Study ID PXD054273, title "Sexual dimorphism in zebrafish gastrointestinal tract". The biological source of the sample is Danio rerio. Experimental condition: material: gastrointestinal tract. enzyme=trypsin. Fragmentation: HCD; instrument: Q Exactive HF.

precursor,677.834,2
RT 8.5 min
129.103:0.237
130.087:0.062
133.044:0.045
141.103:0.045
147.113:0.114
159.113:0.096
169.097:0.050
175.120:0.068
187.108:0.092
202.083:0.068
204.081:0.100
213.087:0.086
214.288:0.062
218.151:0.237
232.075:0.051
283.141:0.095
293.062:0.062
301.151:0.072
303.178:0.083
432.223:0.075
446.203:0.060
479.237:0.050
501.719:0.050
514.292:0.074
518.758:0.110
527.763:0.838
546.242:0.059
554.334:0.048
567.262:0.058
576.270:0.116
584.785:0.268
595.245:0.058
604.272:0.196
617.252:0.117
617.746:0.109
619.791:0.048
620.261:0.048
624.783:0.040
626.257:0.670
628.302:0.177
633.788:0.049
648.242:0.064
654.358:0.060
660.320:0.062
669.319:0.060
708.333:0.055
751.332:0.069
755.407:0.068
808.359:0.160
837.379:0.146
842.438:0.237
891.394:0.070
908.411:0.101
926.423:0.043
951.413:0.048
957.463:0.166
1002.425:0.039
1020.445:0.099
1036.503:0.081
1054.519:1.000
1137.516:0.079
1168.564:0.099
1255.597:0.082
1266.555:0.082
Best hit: VSNPDSTH(+57.02)IEAK
Conf.: low
Close rivals: VSNPDSTHIE(+57.02)AK - very low
Neutral mass: 1353.653 Da
Peak labels (best match):
| m/z | ion |
|---|---|
| 129.103 | y1-H2O |
| 130.087 | y1-NH3 |
| 147.113 | y1 |
| 159.113 | a2 |
| 169.097 | b2-H2O |
| 187.108 | b2 |
| 202.083 | int SN |
| 213.087 | int PD |
| 218.151 | y2 |
| 283.141 | b3-H2O |
| 301.151 | b3 |
| 479.237 | y8++ |
| 518.758 | y9-H2O++ |
| 527.763 | y9++ |
| 576.270 | y10-NH3++ |
| 584.785 | y10++ |
| 595.245 | int PDSTH(+57.02) |
| 619.791 | y11-NH3++ |
| 628.302 | y11++ |
| 654.358 | y5 |
| 669.319 | precursor-NH3++ |
| 708.333 | int PDSTH(+57.02)I |
| 755.407 | y6 |
| 842.438 | y7 |
| 957.463 | y8 |
| 1036.503 | y9-H2O |
| 1054.519 | y9 |
| 1137.516 | b10 |
| 1168.564 | y10 |
| 1255.597 | y11 |